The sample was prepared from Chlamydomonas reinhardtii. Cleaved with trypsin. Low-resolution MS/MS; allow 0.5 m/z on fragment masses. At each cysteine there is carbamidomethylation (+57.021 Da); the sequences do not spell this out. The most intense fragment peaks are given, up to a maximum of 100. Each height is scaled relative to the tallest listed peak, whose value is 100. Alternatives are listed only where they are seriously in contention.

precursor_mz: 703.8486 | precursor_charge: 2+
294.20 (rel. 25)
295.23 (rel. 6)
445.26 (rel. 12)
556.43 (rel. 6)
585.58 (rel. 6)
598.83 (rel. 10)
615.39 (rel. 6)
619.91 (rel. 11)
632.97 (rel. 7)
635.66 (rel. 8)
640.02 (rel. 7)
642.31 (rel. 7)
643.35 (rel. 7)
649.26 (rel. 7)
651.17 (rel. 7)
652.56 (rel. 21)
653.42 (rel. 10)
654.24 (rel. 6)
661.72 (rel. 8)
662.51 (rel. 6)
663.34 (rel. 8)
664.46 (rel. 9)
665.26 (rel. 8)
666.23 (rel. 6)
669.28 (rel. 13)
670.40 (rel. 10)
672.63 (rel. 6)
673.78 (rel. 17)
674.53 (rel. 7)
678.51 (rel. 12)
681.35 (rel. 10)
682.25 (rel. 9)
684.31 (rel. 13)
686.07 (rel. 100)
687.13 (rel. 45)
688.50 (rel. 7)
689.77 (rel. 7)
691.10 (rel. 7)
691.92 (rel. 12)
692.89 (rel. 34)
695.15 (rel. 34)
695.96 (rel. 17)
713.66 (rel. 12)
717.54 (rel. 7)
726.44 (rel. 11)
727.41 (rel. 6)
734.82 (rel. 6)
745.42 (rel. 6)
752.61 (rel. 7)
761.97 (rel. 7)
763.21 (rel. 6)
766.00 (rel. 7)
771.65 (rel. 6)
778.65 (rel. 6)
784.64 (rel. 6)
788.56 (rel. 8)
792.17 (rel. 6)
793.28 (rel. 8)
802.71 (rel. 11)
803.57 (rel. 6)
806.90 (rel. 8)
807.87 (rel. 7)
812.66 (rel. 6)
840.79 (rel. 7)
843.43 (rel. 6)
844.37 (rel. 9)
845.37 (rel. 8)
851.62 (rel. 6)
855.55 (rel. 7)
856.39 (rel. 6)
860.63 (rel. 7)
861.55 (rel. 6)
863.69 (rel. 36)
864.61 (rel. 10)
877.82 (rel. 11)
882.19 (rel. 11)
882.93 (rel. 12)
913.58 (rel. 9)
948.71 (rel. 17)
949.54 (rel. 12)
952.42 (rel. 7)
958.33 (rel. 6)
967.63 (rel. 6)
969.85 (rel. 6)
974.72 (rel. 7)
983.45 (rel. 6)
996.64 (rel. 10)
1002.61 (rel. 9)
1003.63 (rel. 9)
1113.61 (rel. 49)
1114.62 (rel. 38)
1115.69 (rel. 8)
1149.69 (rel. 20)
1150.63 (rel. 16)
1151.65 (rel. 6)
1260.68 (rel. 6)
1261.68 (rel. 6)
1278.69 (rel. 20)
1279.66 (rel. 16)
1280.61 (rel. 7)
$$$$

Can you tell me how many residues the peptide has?
11 amino acid residues.

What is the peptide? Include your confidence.
1. KEFFEGLFDFK (99%)

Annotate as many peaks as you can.
b9 at 1113.61, b9 isotope at 1114.62, precursor-H2O++ at 695.15, y2 at 294.20, y9 at 1149.69, y10 at 1278.69, y9 isotope at 1150.63, y10 isotope at 1279.66, y5 at 669.28, y6 at 726.44, b5 at 681.35, y8 at 1002.61, b5-NH3 at 664.46, b5-H2O at 663.34, y7 at 855.55, y6 isotope at 727.41, b7 at 851.62, y4 at 556.43